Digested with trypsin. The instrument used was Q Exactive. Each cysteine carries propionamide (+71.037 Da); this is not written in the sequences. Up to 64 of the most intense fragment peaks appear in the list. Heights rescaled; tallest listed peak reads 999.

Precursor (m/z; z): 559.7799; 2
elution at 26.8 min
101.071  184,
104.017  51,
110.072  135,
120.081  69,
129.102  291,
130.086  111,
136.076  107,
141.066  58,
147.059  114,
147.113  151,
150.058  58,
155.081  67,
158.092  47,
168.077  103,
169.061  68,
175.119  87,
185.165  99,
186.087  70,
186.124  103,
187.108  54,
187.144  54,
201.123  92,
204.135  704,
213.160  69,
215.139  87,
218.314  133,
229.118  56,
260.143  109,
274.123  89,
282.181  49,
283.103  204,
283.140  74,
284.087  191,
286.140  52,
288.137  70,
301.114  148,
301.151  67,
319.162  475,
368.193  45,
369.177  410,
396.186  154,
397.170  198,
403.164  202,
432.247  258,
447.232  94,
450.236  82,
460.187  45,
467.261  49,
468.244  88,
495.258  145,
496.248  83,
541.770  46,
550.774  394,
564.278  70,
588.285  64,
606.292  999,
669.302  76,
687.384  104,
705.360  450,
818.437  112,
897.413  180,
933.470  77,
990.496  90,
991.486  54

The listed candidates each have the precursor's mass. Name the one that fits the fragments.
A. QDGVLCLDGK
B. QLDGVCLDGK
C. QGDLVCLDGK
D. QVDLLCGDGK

Answer: C
Matched b and y ions: 8 for A, 7 for B, 11 for C and 4 for D.

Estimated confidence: firm
Fragment assignments: 147.113 is y1, 204.135 is y2, 319.162 is y3, 432.247 is y4, 606.292 is y5, 705.360 is y6, 818.437 is y7, 933.470 is y8, 990.496 is y9, 186.087 is b2, 301.114 is b3, 129.102 is y1-H2O, 130.086 is y1-NH3, 186.124 is y2-H2O, 187.108 is y2-NH3, 301.151 is y3-H2O, 588.285 is y5-H2O, 168.077 is b2-H2O, 169.061 is b2-NH3, 283.103 is b3-H2O, 284.087 is b3-NH3, 396.186 is b4-H2O, 397.170 is b4-NH3, 495.258 is b5-H2O, 669.302 is b6-H2O, 897.413 is b8-H2O, 101.071 is a1, 158.092 is a2, 550.774 is p-H2O(2+), 185.165 is internal LV-CO, 201.123 is internal DL-CO, 213.160 is internal LV, 229.118 is internal DL, 260.143 is internal CL-CO, 274.123 is internal VC, 286.140 is internal GDL, 288.137 is internal CL, 403.164 is internal CLD, 460.187 is internal CLDG